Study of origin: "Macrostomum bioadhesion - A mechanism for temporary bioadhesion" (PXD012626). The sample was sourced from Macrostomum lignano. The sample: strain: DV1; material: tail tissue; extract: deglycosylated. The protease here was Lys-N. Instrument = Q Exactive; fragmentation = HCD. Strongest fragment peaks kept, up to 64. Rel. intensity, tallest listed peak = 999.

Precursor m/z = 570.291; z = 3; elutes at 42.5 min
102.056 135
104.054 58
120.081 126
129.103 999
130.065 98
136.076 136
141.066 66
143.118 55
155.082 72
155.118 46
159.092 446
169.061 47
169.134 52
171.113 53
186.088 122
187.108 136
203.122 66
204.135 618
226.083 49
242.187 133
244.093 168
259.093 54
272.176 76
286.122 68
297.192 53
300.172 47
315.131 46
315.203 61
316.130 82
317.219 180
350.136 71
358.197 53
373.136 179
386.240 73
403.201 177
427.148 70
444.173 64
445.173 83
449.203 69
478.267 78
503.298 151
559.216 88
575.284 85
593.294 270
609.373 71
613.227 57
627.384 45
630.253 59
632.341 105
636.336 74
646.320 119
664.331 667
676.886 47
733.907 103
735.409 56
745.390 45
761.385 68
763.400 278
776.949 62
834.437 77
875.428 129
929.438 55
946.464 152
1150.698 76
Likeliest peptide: KSVYDAVANEEWLKG
Confidence: very strong, 99%
Also possible: n/a
Share of listed intensity explained: 68%; Cleavages seen: 11 of 14; Observed mass: 1707.851 Da
Peaks accounted for: 204.135 is y2; 317.219 is y3; 503.298 is y4; 632.341 is y5; 761.385 is y6; 875.428 is y7; 946.464 is y8; 315.203 is b3; 478.267 is b4; 593.294 is b5; 664.331 is b6; 763.400 is b7; 834.437 is b8; 187.108 is y2-NH3; 929.438 is y8-NH3; 297.192 is b3-H2O; 575.284 is b5-H2O; 646.320 is b6-H2O; 745.390 is b7-H2O; 636.336 is a6; 735.409 is a7; 143.118 is int(AV-CO); 171.113 is int(AV); 186.088 is int(AN); 226.083 is int(NE-H2O); 242.187 is int(LK); 244.093 is int(NE); 259.093 is int(EE); 272.176 is int(WL-CO); 300.172 is int(WL); 315.131 is int(ANE); 316.130 is int(EW); 350.136 is int(YDA); 373.136 is int(NEE); 444.173 is int(ANEE); 445.173 is int(EEW); 449.203 is int(VYDA); 559.216 is int(NEEW); 102.056 is imm(E); 136.076 is imm(Y); 159.092 is imm(W)